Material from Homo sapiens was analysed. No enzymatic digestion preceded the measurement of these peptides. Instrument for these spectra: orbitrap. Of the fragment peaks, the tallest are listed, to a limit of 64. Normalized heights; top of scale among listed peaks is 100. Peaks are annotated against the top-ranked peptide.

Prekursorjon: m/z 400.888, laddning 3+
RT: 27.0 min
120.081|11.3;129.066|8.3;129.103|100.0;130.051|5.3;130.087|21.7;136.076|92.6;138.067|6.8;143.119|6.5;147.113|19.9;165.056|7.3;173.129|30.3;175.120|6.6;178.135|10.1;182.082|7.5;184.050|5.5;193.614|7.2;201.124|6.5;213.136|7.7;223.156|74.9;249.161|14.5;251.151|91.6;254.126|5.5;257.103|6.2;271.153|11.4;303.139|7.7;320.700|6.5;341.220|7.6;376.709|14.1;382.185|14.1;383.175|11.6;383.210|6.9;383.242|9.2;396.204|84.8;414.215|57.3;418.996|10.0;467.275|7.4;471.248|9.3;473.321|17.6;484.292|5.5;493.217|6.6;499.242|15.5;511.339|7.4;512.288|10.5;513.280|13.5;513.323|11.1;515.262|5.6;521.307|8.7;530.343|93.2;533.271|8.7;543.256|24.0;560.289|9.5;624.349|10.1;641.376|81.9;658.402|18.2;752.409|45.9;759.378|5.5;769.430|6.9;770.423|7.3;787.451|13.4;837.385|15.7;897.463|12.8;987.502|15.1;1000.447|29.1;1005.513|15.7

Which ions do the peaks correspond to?
* 147.113 = y1 +K
* 473.321 = y4 +GRL
* 530.343 = y5 +G
* 658.402 = y6 +Q
* 787.451 = y7 +E
* 251.151 = b2 +HL
* 414.215 = b3 +Y
* 543.256 = b4 +E
* 129.103 = y1-18
* 130.087 = y1-17
* 641.376 = y6-17
* 769.430 = y7-18
* 770.423 = y7-17
* 396.204 = b3-18
* 223.156 = a2
* 515.262 = a4
* 271.153 = internal GGR
* 136.076 = immonium Y

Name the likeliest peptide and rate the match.
HLYEQGGRLK - confident, 99%

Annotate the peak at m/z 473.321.
At m/z 473.321: y4, corresponding to the last 4 residues (GRLK), charge 1+.

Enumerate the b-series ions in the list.
b2, b3 and b4.

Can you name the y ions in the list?
y1, y4, y5, y6 and y7.

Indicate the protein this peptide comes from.
Ubinuclein-1 (UBN1, Q9NPG3), residues 433 to 442.